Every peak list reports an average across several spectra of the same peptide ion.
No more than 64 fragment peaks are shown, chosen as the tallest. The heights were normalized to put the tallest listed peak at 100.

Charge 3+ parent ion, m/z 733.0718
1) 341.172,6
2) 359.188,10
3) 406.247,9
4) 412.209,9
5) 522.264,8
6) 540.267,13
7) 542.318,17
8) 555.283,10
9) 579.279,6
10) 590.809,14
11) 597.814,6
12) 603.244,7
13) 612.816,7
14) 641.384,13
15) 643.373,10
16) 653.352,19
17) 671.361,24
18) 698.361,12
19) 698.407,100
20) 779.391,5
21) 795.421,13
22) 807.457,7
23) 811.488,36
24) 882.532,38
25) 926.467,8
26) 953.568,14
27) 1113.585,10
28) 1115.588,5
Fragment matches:
542.318,y5
641.384,y6
698.407,y7
811.488,y8
406.247,y8^2+
882.532,y9
953.568,y10
1113.585,y11
359.188,b4
671.361,b7
698.361,y14-H2O^2+
341.172,b4-H2O
412.209,b5-H2O
540.267,b6-H2O
653.352,b7-H2O
643.373,a7
Peptide: ASTVAQILQATC(cam)AAIGVLQGPK
Match probability: 0.90
Chemical formula: C95H165N27O30S | Stretches of unproven order: A1-V4, A5-I7, L8-T11, L18-K22

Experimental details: The analysed material came from Zea mays. For these spectra the fragmentation method was CID.